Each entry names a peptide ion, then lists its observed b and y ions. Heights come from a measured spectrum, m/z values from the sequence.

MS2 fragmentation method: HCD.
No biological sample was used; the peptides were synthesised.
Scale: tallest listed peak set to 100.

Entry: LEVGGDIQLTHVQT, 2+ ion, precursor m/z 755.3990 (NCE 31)
120.066; 1.8 [y(1)]
243.134; 100.0 [b(2)]
248.124; 4.4 [y(2)]
342.202; 8.0 [b(3)]
347.193; 3.8 [y(3)]
399.224; 2.7 [b(4)]
413.725; 0.2 [y(7)++]
456.245; 0.7 [b(5)]
470.267; 0.6 [y(8)++]
484.251; 16.2 [y(4)]
571.272; 4.8 [b(6)]
582.306; 1.3 [b(11)++]
584.801; 0.7 [y(11)++]
585.299; 17.6 [y(5)]
634.336; 0.3 [y(12)++]
684.356; 1.7 [b(7)]
695.870; 0.3 [b(13)++]
698.383; 11.3 [y(6)]
812.415; 0.7 [b(8)]
826.442; 9.3 [y(7)]
939.526; 8.4 [y(8)]
1026.547; 0.3 [b(10)]
1054.553; 3.1 [y(9)]
1111.574; 6.8 [y(10)]
1163.605; 1.0 [b(11)]
1168.596; 23.1 [y(11)]
1262.674; 0.5 [b(12)]
1267.664; 13.5 [y(12)]
1390.733; 0.2 [b(13)]
1396.707; 0.1 [y(13)]

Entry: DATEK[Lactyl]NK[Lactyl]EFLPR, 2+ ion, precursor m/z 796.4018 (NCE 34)
175.119; 37.7 [y(1)]
187.071; 18.0 [b(2)]
272.172; 100.0 [y(2)]
288.119; 13.5 [b(3)]
385.256; 31.7 [y(3)]
532.324; 30.4 [y(4)]
588.325; 4.4 [y(8)++]
661.367; 34.6 [y(5)]
861.483; 32.7 [y(6)]
931.437; 4.9 [b(7)]
975.526; 77.5 [y(7)]
1175.642; 59.6 [y(8)]
1304.684; 32.9 [y(9)]
1405.732; 6.7 [y(10)]

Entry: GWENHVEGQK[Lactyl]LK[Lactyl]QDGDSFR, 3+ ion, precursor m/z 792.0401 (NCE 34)
175.119; 46.3 [y(1)]
244.108; 11.7 [b(2)]
322.187; 5.3 [y(2)]
409.219; 50.1 [y(3)]
581.268; 54.2 [y(5)]
619.283; 17.2 [b(10)++]
624.253; 13.5 [b(5)]
696.295; 56.9 [y(6)]
723.321; 29.8 [b(6)]
824.353; 76.0 [y(7)]
852.363; 15.7 [b(7)]
1024.469; 100.0 [y(8)]
1037.443; 44.1 [b(9)]
1137.553; 43.9 [y(9)]
1237.560; 27.8 [b(10)]
1337.670; 10.2 [y(10)]
1350.644; 23.2 [b(11)]

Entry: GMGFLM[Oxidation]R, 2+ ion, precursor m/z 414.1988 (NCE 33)
175.119; 75.6 [y(1)]
189.069; 45.2 [b(2)]
246.091; 15.3 [b(3)]
291.657; 5.2 [y(4)++]
322.154; 24.1 [y(2)]
435.238; 53.7 [y(3)]
506.243; 11.4 [b(5)]
582.307; 14.8 [y(4)]
639.328; 100.0 [y(5)]

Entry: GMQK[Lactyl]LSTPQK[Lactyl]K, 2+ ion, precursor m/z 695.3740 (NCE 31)
147.113; 36.4 [y(1)]
189.069; 12.8 [b(2)]
317.128; 16.9 [b(3)]
347.229; 62.3 [y(2)]
437.256; 0.5 [y(7)++]
475.287; 5.3 [y(3)]
517.244; 39.6 [b(4)]
572.340; 100.0 [y(4)]
601.343; 5.5 [y(9)++]
630.328; 10.7 [b(5)]
673.388; 23.4 [y(5)]
717.360; 1.8 [b(6)]
760.420; 80.9 [y(6)]
818.408; 1.8 [b(7)]
873.504; 55.2 [y(7)]
915.460; 0.9 [b(8)]
1073.620; 18.2 [y(8)]
1201.679; 4.8 [y(9)]
1243.635; 0.5 [b(10)]

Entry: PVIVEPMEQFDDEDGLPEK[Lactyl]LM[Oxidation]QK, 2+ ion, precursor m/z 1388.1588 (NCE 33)
197.128; 99.7 [b(2)]
310.213; 100.0 [b(3)]
409.281; 24.8 [b(4)]
422.207; 19.4 [y(3)]
535.291; 16.5 [y(4)]
538.324; 24.4 [b(5)]
961.502; 46.7 [y(7)]

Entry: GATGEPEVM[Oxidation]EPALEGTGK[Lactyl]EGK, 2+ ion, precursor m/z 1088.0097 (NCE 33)
147.113; 6.2 [y(1)]
204.134; 9.0 [y(2)]
333.177; 8.4 [y(3)]
590.314; 13.5 [y(5)]
748.384; 49.2 [y(7)]
877.426; 19.7 [y(8)]
880.425; 34.5 [y(16)++]
990.510; 13.9 [y(9)]
1158.600; 100.0 [y(11)]
1287.643; 21.9 [y(12)]
1434.678; 19.2 [y(13)]
1759.842; 9.6 [y(16)]

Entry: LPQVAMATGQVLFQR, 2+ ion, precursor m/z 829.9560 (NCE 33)
175.119; 12.7 [y(1)]
211.144; 13.0 [b(2)]
303.178; 4.7 [y(2)]
339.203; 20.3 [b(3)]
438.271; 13.4 [b(4)]
450.246; 10.3 [y(3)]
509.308; 12.2 [b(5)]
563.330; 11.0 [y(4)]
640.349; 3.1 [b(6)]
662.398; 6.1 [y(5)]
711.386; 2.1 [b(7)]
773.414; 8.2 [y(14)++]
790.457; 3.3 [y(6)]
847.478; 24.8 [y(7)]
948.526; 37.7 [y(8)]
1019.563; 54.1 [y(9)]
1150.604; 65.5 [y(10)]
1221.641; 100.0 [y(11)]
1320.709; 44.0 [y(12)]
1448.768; 24.3 [y(13)]

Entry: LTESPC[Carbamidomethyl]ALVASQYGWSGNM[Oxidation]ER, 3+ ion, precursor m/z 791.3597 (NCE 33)
175.119; 20.6 [y(1)]
215.139; 19.1 [b(2)]
304.162; 7.5 [y(2)]
344.182; 4.2 [b(3)]
355.150; 3.0 [y(6)++]
431.214; 7.4 [b(4)]
448.190; 4.6 [y(7)++]
451.197; 2.9 [y(3)]
558.232; 2.1 [y(9)++]
565.240; 9.7 [y(4)]
622.261; 53.7 [y(5)]
622.262; 53.7 [y(10)++]
709.293; 100.0 [y(6)]
895.373; 35.0 [y(7)]
952.394; 96.3 [y(8)]
1115.458; 45.2 [y(9)]
1243.516; 4.9 [y(10)]
1330.548; 13.5 [y(11)]
1401.585; 10.5 [y(12)]

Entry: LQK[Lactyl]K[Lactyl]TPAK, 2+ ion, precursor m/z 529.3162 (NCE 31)
147.113; 42.7 [y(1)]
218.150; 12.2 [y(2)]
242.150; 47.1 [b(2)]
315.203; 52.2 [y(3)]
321.695; 1.4 [b(4)++]
372.219; 10.0 [b(5)++]
408.745; 6.1 [y(6)++]
416.250; 40.7 [y(4)]
442.266; 31.6 [b(3)]
472.774; 12.0 [y(7)++]
616.366; 44.3 [y(5)]
642.382; 3.3 [b(4)]
743.430; 8.3 [b(5)]
816.483; 100.0 [y(6)]
911.520; 0.8 [b(7)]
944.541; 11.0 [y(7)]

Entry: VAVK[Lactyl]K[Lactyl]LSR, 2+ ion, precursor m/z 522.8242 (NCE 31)
171.113; 75.0 [b(2)]
175.119; 100.0 [y(1)]
262.151; 27.3 [y(2)]
270.181; 7.4 [b(3)]
288.179; 0.7 [y(4)++]
375.235; 20.9 [y(3)]
388.237; 25.1 [y(5)++]
437.771; 47.8 [y(6)++]
470.297; 2.5 [b(4)]
473.290; 6.4 [y(7)++]
575.351; 41.2 [y(4)]
775.467; 64.2 [y(5)]
783.497; 3.1 [b(6)]
874.536; 78.3 [y(6)]
945.573; 29.2 [y(7)]

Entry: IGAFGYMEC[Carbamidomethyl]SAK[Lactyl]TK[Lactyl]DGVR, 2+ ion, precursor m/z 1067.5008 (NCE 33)
171.113; 33.3 [b(2)]
175.119; 43.1 [y(1)]
242.150; 38.2 [b(3)]
331.209; 100.0 [y(3)]
389.218; 3.6 [b(4)]
446.236; 23.3 [y(4)]
446.240; 23.3 [b(5)]
609.303; 3.3 [b(6)]
646.352; 19.5 [y(5)]
740.344; 3.5 [b(7)]
747.400; 49.7 [y(6)]
947.516; 33.3 [y(7)]
1018.553; 43.3 [y(8)]
1105.585; 65.7 [y(9)]
1745.783; 25.5 [y(14)]
1803.793; 28.4 [b(15)]